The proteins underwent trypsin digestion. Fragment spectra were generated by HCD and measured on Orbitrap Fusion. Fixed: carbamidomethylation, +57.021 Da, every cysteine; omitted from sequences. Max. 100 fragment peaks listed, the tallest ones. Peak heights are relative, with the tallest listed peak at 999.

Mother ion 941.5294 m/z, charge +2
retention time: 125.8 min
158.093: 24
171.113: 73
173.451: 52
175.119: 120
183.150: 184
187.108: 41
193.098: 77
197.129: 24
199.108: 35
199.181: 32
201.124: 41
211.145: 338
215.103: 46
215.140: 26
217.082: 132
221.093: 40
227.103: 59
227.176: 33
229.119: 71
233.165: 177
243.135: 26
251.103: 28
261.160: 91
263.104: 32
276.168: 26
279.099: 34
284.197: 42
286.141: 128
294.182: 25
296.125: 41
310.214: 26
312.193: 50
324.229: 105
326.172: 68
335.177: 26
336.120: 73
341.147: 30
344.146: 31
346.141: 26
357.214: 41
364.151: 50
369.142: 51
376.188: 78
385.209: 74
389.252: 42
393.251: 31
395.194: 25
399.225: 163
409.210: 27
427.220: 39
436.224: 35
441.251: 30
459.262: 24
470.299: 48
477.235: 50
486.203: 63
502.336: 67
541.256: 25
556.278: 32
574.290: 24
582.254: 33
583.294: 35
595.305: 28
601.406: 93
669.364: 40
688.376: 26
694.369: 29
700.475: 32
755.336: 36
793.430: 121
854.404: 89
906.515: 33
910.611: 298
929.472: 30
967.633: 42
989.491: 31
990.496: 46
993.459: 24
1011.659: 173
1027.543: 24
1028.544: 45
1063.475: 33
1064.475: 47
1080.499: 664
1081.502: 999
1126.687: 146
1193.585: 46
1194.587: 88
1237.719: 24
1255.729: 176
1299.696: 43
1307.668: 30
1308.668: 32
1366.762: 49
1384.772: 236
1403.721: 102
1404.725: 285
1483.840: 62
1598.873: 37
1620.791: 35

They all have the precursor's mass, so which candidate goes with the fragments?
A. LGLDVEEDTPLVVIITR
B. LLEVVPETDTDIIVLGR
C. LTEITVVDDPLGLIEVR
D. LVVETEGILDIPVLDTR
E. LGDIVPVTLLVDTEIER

Answer: A, LGLDVEEDTPLVVIITR. b and y ions matched in the spectrum: 16 for A, 2 for B, 3 for C, 2 for D and 6 for E.

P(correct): 99%
Interpreted peaks: y8 = 910.611; y12 = 1384.772; y11 = 1255.729; y9 = 1011.659; b4 = 399.225; y10 = 1126.687; internal-GLD = 286.141; y1 = 175.119; y5 = 601.406; internal-GLDV = 385.209; b2 = 171.113; y4 = 502.336; y13 = 1483.840; internal-TPL = 312.193; y12-H2O = 1366.762; y3 = 389.252; b3 = 284.197; internal-DTPL = 427.220; y14 = 1598.873; y6 = 700.475; internal-DVE = 344.146; internal-PLV = 310.214; y2 = 276.168; internal-TPL-H2O = 294.182; y1-NH3 = 158.093; y11-H2O = 1237.719